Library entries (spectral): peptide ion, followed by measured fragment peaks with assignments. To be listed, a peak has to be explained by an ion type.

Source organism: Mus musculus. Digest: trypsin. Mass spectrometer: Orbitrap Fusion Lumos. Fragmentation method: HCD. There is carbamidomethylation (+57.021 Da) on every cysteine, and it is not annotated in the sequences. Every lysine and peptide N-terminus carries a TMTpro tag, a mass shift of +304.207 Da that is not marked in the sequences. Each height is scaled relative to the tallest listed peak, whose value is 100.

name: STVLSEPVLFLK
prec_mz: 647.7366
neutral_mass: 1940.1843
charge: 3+
peaks:
- [102.055, 6, "imm(E)"]
- [120.081, 13, "imm(F)"]
- [305.215, 15, "intact tag"]
- [310.213, 11, "internal PVL"]
- [392.246, 3, "b1"]
- [451.321, 100, "y1"]
- [493.298, 9, "b2"]
- [564.406, 39, "y2"]
- [592.363, 34, "b3"]
- [705.448, 19, "b4"]
- [711.474, 34, "y3"]
- [774.471, 12, "b5-H2O"]
- [792.481, 10, "b5"]
- [824.558, 10, "y4"]
- [893.528, 5, "a6"]
- [903.512, 15, "b6-H2O"]
- [921.523, 50, "b6"]
- [1020.683, 3, "y6"]
- [1117.642, 5, "b8"]
Match confidence: 99%